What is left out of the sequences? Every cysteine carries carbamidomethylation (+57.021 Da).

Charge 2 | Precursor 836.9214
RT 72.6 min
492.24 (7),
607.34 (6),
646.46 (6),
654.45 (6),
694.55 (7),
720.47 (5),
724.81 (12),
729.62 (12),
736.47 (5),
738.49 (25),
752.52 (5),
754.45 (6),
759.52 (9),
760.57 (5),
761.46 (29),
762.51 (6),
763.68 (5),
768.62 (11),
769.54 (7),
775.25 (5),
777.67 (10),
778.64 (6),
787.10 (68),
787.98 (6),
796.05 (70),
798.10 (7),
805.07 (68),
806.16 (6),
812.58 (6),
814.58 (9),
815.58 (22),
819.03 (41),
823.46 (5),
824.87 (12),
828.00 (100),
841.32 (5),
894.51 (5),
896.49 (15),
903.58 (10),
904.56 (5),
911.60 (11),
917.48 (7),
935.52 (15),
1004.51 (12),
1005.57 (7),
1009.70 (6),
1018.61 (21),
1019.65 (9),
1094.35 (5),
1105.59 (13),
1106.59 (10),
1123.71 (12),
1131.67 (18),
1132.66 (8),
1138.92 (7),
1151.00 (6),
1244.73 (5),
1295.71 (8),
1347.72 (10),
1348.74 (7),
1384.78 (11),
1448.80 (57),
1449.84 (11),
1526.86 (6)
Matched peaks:
828.00: precursor-H2O++
1448.80: y13
738.49: y6
896.49: y8
935.52: b9
1105.59: y10-H2O
1123.71: y10
1449.84: y13 isotope
768.62: y14++
759.52: b7-H2O or y14-H2O++
917.48: b9-H2O
646.46: b6-H2O
1009.70: y9
1526.86: b14
720.47: y6-H2O
Shortlist: {"HSPEVNLGTPSLM(+15.99)FK": 0.99}
Modified residues: oxidation on M13
Molecular formula: C74H117N19O23S
Theoretical neutral mass: 1671.8290 Da
Mass error: -0.5 ppm
Share of listed intensity explained: 32%
Cleavages seen: 7 of 14
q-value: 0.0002
Source protein: Glyoxalase family protein (NWMN_1416, A0A0H3K8N6)
Observed mass: 1671.828 Da

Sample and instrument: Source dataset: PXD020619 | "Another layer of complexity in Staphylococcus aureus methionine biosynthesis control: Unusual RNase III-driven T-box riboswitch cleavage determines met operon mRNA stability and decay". The sample derives from Staphylococcus aureus subsp. aureus str. Newman. Conditions of this sample: strain: Newman; material: cells; medium: chemically defined medium without methionine; treatment: methionine addition after methionine deprivation; dose: 10 mM methionine; time: 60 min after methionine addition; method: Orbitrap Elite, label-free. Proteins were cut into peptides with trypsin. Fragmented by CID. Fragments were measured at unit resolution, so match them within 0.5 m/z.